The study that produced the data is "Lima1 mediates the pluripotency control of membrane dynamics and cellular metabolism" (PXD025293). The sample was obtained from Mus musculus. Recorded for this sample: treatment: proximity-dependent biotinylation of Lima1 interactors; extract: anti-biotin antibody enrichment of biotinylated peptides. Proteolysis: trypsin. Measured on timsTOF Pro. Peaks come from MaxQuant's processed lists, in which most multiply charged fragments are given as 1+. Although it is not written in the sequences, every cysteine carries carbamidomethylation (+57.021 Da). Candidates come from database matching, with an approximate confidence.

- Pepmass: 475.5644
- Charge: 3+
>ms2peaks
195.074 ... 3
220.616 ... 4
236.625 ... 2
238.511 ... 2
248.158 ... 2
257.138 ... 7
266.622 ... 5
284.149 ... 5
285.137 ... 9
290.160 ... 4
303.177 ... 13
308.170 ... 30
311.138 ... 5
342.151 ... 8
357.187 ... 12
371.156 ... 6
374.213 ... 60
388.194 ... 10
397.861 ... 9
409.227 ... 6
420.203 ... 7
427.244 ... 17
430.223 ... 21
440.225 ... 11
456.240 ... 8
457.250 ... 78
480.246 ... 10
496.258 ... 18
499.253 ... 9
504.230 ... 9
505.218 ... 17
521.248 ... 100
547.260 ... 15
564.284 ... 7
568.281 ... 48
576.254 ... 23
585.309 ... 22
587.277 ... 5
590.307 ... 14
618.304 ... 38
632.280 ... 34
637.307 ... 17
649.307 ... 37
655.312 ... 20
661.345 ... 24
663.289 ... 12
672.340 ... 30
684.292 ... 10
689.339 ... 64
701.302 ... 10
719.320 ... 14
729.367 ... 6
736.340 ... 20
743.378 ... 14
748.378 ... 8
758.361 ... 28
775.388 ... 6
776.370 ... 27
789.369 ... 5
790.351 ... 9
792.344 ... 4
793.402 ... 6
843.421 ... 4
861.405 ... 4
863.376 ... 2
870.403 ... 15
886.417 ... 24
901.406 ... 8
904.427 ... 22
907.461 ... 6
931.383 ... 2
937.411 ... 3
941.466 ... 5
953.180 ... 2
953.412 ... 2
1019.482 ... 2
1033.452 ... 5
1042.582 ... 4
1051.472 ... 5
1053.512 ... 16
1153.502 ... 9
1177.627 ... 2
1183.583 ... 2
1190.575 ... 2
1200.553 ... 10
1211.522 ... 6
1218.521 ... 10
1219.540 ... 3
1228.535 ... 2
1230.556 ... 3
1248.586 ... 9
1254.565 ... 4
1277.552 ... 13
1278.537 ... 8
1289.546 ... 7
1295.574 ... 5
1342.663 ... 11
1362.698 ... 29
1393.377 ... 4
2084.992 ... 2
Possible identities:
1. IGHFYASQM(ox)AQR (prob. 99%)
Mods: oxidation on M9
Mass error: +3.3 ppm
Share of listed intensity explained: 57%
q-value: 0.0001
Taxon: Mus musculus
Peptide ends: one end was not made by the enzyme
What each peak is:
303.18,y2
374.21,y3
521.25,y4
649.31,y5
736.34,y6
1254.57,y10
308.17,b3
618.30,b5
689.34,b6
776.37,b7
904.43,b8
1051.47,b9
357.19,y3-NH3
457.25,y4-CH4SO
585.31,y5-CH4SO
632.28,y5-NH3
672.34,y6-CH4SO
743.38,y7-CH4SO
789.37,y7-H2O
790.35,y7-NH3
953.41,y8-NH3
1053.51,y9-CH4SO
290.16,b3-H2O
758.36,b7-H2O
886.42,b8-H2O
1033.45,b9-H2O
590.31,a5
661.35,a6
748.38,a7
311.14,internal-FY
505.22,internal-GHFY